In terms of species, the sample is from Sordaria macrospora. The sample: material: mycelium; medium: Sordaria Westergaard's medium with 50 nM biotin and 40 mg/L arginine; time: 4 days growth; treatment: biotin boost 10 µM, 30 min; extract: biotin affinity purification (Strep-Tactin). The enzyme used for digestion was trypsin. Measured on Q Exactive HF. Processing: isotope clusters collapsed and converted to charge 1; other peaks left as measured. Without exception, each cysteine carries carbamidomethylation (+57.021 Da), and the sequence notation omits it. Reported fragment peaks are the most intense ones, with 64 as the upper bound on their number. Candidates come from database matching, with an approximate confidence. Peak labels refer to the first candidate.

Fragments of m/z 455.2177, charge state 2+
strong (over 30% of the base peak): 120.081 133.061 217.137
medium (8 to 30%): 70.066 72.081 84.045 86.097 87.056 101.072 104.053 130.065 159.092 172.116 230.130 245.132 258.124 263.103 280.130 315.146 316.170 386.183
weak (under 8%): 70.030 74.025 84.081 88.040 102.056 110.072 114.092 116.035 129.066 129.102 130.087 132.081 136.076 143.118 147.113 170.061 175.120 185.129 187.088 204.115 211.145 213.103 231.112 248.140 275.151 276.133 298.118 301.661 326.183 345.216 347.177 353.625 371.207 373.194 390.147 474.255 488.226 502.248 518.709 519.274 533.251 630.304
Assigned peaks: 133.061 (y1); 280.130 (y2); 245.132 (b2); 316.170 (b3); 502.248 (b4); 630.304 (b5); 116.035 (y1-NH3); 263.103 (y2-NH3); 217.137 (a2); 474.255 (a4); 185.129 (int. LA); 230.130 (int. AW-CO); 248.140 (int. QF-CO); 258.124 (int. AW); 276.133 (int. QF); 315.146 (int. WQ); 371.207 (int. LAW); 386.183 (int. AWQ); 533.251 (int. AWQF); 84.045 (immonium Q-NH3); 86.097 (immonium L/I); 87.056 (immonium N); 101.072 (immonium Q); 104.053 (immonium M); 120.081 (immonium F); 159.092 (immonium W)
Peptide: MLAWQFN
Probability: 90%
PTMs: none
Formula: C43H60N10O10S
Monoisotopic mass: 908.4215 Da
From protein: dihydroxy-acid dehydratase (SMACR_02039, A0A8S8ZSF6)
Protein positions: 113-119
Taxon: Sordaria macrospora
Cleavage: one end was not made by the enzyme
Residues whose order the peaks leave open: M1-L2